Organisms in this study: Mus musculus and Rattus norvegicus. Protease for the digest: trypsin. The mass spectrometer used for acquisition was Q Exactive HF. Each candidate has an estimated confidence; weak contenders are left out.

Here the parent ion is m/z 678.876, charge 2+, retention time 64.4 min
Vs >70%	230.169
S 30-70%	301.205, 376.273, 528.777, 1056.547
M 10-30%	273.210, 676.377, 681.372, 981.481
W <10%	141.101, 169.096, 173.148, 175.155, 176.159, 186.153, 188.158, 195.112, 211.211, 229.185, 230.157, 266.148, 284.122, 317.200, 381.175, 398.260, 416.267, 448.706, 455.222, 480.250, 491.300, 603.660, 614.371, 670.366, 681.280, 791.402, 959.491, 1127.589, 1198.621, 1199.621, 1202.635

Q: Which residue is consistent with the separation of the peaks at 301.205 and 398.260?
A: Between the peaks lies a gap of 97.055, matching proline (P), for which the residue mass is 97.053.

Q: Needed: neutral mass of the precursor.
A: Evaluating 2 × (m/z − 1.00728) gives 1355.737 Da.

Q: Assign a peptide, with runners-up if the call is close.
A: [TMT6plex]-APPADGQDK[TMT6plex] [0.99]

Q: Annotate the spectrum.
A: internal PA-CO = 141.101, internal PA = 169.096, internal PP = 195.112, whole tag = 230.169, internal PPA = 266.148, a1 = 273.210, internal PAD = 284.122, b1 = 301.205, y1 = 376.273, internal PPAD = 381.175, b2 = 398.260, y7++ = 480.250, y2 = 491.300, y8++ = 528.777, parent-NH3++ = 670.366, y4 = 676.377, b5 = 681.372, y5 = 791.402, y7 = 959.491, b8 = 981.481, y8 = 1056.547

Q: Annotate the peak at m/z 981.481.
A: Ion b8 is the peak at m/z 981.481: the first 8 residues (APPADGQD), charge 1+.

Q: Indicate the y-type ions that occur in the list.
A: y1, y2, y4, y5, y7 and y8.

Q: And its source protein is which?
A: Translin-associated protein X (Tsnax, Q9JHB5, Rattus norvegicus), residues 165 to 173.